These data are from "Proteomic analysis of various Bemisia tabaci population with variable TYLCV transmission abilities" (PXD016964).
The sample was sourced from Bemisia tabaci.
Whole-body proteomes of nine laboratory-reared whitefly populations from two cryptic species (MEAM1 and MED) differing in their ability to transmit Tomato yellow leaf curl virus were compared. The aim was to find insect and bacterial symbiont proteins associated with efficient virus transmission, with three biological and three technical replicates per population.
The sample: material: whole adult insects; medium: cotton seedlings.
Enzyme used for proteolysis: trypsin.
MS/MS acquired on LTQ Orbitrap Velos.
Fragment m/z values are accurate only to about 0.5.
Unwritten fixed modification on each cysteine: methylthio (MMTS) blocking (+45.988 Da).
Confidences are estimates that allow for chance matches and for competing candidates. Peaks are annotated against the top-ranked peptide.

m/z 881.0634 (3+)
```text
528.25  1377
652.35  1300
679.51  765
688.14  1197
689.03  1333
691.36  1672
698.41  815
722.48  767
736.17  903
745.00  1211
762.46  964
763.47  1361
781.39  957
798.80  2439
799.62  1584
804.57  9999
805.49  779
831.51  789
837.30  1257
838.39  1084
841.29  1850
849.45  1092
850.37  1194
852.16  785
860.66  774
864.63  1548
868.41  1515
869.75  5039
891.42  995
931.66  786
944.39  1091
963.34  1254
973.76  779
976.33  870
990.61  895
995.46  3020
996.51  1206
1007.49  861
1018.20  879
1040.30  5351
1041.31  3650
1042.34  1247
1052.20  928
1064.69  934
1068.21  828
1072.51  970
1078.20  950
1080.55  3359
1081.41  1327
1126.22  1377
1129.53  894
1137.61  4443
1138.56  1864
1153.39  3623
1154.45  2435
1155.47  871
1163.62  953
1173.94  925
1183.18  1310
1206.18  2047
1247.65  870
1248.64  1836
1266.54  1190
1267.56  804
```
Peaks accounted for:
528.25,y4
691.36,y5
762.46,y6
891.42,y7
1040.30,y8
1153.39,y9
1266.54,y10
763.47,y12++
849.45,y14++
995.46,y16++
1052.20,y17++
1080.55,y18++
1137.61,y19++
1206.18,y20++
804.57,y20+++
652.35,b6
781.39,b7
944.39,b8
745.00,b13++
1126.22,b19++
831.51,y21-H2O+++
679.51,b12-H2O++
1041.31,y8 iso1
1154.45,y9 iso1
1267.56,y10 iso1
Putative peptide: MVHNGIEYGDMQLICEAYHLMK, 99%
PTMs: only the fixed ones
Elemental formula: C114H177N29O33S5
Monoisotopic mass: 2640.1667 Da
Error: +0.6 ppm
Intensity explained: 54%
Protein match: 6-phosphogluconate dehydrogenase, decarboxylating (BEMITA_LOCUS4717, A0A7S5HG05)
Location: 185-206
Species: Bemisia tabaci
Residues whose order the peaks leave open: M1-V2, G9-D10, M11-Q12, L20-K22